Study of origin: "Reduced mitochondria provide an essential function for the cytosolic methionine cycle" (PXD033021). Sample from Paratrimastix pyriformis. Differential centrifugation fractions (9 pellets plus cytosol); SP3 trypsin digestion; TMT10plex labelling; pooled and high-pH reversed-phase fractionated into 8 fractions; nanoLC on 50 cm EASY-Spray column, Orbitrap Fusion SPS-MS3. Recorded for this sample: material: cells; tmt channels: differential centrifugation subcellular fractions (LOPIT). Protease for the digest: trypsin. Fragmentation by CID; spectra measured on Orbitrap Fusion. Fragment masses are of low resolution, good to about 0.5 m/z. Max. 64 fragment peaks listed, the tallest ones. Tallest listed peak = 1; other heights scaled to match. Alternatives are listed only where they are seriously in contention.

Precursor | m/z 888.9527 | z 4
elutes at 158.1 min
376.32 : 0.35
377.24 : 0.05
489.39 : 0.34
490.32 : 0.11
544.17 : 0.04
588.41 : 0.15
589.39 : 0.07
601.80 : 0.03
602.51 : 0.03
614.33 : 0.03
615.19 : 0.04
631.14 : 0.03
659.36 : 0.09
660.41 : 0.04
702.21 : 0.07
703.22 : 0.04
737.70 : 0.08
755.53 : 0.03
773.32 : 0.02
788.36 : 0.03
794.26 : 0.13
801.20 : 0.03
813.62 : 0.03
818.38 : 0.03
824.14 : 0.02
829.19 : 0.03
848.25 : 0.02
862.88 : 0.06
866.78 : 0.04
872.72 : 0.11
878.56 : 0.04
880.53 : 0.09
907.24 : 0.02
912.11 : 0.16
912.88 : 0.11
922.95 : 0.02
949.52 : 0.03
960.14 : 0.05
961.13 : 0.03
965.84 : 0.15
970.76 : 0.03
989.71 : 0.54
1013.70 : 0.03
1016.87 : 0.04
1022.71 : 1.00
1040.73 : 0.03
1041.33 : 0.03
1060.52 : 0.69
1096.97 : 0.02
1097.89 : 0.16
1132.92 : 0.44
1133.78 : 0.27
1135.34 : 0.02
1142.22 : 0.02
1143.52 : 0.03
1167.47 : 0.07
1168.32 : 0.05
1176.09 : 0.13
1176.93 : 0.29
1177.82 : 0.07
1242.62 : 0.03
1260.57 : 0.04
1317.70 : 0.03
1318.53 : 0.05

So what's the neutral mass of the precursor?
M = (m/z − 1.00728) × 4 = 3551.782 Da.

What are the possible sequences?
[TMT6plex]-TYEMADGFTEVIHVPC[Carbamidomethyl]LASPADMEAVLK[TMT6plex] (0.99)

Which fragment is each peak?
m/z 376.32: y1
m/z 489.39: y2
m/z 588.41: y3
m/z 659.36: y4
m/z 912.11: b14(2+)
m/z 1132.92: b18(2+)
m/z 1176.09: b19(2+)
m/z 1317.70: b22(2+)
m/z 377.24: y1 iso1
m/z 490.32: y2 iso1
m/z 589.39: y3 iso1
m/z 660.41: y4 iso1

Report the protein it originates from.
Vesicle-fusing ATPase (PAPYR_9961, A0ABQ8U9R8), residues 361 to 388.

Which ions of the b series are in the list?
b14, b18, b19 and b22.

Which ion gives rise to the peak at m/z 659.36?
mz=659.36; ion=y4; description=the last 4 residues (AVLK), charge 1+